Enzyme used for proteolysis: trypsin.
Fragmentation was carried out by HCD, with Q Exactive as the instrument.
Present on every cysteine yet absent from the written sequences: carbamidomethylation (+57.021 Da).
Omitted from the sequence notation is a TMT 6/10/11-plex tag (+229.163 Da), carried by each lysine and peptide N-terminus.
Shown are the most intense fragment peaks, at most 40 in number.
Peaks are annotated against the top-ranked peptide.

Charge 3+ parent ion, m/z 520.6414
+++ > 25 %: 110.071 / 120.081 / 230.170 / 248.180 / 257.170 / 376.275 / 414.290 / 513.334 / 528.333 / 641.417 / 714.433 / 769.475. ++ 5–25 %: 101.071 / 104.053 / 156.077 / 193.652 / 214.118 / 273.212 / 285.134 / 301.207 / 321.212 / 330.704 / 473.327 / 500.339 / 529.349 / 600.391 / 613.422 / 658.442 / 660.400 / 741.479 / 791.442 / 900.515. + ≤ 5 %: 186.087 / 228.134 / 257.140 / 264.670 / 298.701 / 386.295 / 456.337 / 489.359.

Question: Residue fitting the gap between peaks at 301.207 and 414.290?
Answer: The gap comes to 113.083. The residue that fits is leucine or isoleucine (L/I), residue mass 113.084.

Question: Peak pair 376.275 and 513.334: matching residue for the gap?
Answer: Measured gap 137.059 versus residue mass 137.059: a match to histidine (H).

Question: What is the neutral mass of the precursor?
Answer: The calculation (m/z − 1.00728) × 3 returns 1558.902 Da.

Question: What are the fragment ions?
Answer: [(101.071, "imm Q"), (104.053, "imm M"), (110.071, "imm H"), (120.081, "imm F"), (228.134, "IN internal"), (230.170, "tag ion"), (257.140, "FH-CO internal"), (257.170, "y2++"), (273.212, "a1"), (285.134, "FH internal"), (301.207, "b1"), (330.704, "y3++"), (376.275, "y1"), (386.295, "a2"), (414.290, "b2"), (500.339, "a3"), (513.334, "y2"), (528.333, "b3"), (613.422, "a4"), (641.417, "b4"), (660.400, "y3"), (741.479, "a5"), (769.475, "b5"), (791.442, "y4"), (900.515, "b6")]

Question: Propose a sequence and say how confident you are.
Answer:
1. AINLQMFHK (99%)

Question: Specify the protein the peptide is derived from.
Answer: RUN and FYVE domain-containing protein 1 (Rufy1, Q8BIJ7), residues 465 to 473.

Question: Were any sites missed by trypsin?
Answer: No site was missed.

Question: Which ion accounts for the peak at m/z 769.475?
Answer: m/z 769.475 is assigned as b5, that is, the first 5 residues (AINLQ), charge 1+.

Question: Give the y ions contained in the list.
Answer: y1, y2, y3 and y4.